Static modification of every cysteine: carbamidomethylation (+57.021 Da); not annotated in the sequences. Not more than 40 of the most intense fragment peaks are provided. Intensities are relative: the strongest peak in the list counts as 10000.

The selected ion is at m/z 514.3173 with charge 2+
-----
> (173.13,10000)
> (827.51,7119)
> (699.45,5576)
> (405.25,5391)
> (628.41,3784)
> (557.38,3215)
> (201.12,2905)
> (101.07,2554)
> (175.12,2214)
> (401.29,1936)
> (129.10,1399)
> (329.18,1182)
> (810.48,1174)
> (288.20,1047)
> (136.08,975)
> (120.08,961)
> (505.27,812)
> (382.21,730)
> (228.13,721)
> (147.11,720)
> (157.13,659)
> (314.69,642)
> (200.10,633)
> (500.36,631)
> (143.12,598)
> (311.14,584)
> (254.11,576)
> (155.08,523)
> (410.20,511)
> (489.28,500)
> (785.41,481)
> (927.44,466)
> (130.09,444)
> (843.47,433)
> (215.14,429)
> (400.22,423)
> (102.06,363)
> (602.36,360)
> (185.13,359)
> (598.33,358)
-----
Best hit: TVQAAGVILR (0.99)
Calculated monoisotopic mass: 1026.6186 Da
Error: +1.4 ppm
Explained intensity: 71%
Cleavages seen: 8 of 9
Precursor neutral mass: 1026.620 Da
Residues the ladder does not order: T1-V2
Peak assignments:
- a(2), 173.13
- y(8), 827.51
- y(7), 699.45
- y(6), 628.41
- y(5), 557.38
- b(2), 201.12
- imm(Q), 101.07
- y(1), 175.12
- y(3), 401.29
- b(3), 329.18
- y(8)-NH3, 810.48
- y(2), 288.20
- b(4)-H2O, 382.21
- internal-VQ, 228.13
- internal-QA, 200.10
- y(4), 500.36
- b(4), 400.22

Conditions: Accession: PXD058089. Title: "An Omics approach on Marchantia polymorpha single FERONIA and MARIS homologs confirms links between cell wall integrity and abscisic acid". The sample was taken from Marchantia polymorpha. Enzyme: trypsin. Data were collected with HCD fragmentation on Q Exactive Plus.